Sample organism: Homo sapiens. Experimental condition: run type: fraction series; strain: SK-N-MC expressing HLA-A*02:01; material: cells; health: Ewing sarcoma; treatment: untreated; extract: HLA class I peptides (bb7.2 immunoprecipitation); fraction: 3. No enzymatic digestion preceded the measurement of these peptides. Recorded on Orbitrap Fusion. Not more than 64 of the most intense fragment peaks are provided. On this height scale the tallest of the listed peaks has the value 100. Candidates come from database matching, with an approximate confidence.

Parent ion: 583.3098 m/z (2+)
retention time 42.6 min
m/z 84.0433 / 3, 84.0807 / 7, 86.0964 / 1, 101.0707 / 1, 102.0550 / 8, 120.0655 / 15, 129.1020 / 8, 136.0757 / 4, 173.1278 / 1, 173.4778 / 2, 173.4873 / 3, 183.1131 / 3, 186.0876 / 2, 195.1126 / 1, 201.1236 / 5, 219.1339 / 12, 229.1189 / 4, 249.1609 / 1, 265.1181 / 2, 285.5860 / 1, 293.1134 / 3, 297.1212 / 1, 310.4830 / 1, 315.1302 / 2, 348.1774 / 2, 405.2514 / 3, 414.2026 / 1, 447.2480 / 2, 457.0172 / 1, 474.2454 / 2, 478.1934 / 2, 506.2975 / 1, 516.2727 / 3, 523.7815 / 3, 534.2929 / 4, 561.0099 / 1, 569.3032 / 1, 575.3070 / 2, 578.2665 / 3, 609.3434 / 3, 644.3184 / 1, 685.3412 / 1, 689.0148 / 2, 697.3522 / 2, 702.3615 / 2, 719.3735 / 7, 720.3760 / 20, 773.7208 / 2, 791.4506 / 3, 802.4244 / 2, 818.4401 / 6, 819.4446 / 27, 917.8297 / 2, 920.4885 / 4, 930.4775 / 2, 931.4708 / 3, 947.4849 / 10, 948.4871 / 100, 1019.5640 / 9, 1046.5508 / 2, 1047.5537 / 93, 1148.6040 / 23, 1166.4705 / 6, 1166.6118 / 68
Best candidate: KIYEGQVEVT
Confidence in the match: 99%
Alternative assignments: none
Elemental formula: C52H84N12O18 | Theoretical neutral mass: 1164.6027 Da | Error: +2.1 ppm | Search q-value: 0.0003 | Taxon: Homo sapiens | Residues whose order the peaks leave open: K1-Y3
What each peak is: 84.04 -> imm E-18; 84.08 -> imm K-17; 86.10 -> imm L/I; 101.07 -> imm Q; 102.06 -> y1-18; 120.07 -> y1; 136.08 -> imm Y; 201.12 -> y2-18; 219.13 -> y2; 348.18 -> y3; 405.25 -> b3; 447.25 -> y4; 474.25 -> b8^2; 506.30 -> a4; 523.78 -> b9^2; 534.29 -> b4; 575.31 -> y5; 719.37 -> b6; 818.44 -> b7; 947.48 -> b8; 1046.55 -> b9